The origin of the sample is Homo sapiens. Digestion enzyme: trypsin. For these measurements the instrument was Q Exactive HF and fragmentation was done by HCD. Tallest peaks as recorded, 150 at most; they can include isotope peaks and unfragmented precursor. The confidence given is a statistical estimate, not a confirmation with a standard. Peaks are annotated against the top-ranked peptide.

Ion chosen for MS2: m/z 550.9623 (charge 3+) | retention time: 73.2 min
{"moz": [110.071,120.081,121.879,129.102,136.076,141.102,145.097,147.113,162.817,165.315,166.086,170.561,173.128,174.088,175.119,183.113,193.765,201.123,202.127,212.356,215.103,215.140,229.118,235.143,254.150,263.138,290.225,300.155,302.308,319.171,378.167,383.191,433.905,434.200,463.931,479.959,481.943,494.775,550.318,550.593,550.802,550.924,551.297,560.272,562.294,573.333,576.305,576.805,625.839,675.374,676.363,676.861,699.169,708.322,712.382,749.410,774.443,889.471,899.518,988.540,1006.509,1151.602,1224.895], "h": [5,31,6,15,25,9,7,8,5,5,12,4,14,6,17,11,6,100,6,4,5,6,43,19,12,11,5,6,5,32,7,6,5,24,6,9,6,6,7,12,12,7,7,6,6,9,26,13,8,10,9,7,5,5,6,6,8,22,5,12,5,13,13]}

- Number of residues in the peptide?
  The peptide is 15 residues long.

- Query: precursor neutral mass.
  The neutral mass is 1649.865 Da, from (m/z − 1.00728) × 3.

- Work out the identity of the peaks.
  y1 = 175.119 | y3 = 319.171 | y4 = 434.200 | y5 = 562.294 | y6 = 675.374 | y7 = 774.443 | y8 = 889.471 | y9 = 988.540 | y9^2 = 494.775 | y10 = 1151.602 | y10^2 = 576.305 | y11^2 = 625.839 | y12^2 = 676.363 | b2 = 229.118 | b3 = 300.155 | b4-18 = 383.191 | a2 = 201.123 | internal VD = 215.103 | internal VY-28 = 235.143 | internal VY = 263.138 | internal YVD = 378.167 | Imm-Y = 136.076 | a2+i = 202.127 | y10^2+i = 576.805 | y12^2+i = 676.861

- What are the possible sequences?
  DLATVYVDVLKDSGR, probability 99%

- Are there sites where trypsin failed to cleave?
  1: after K11.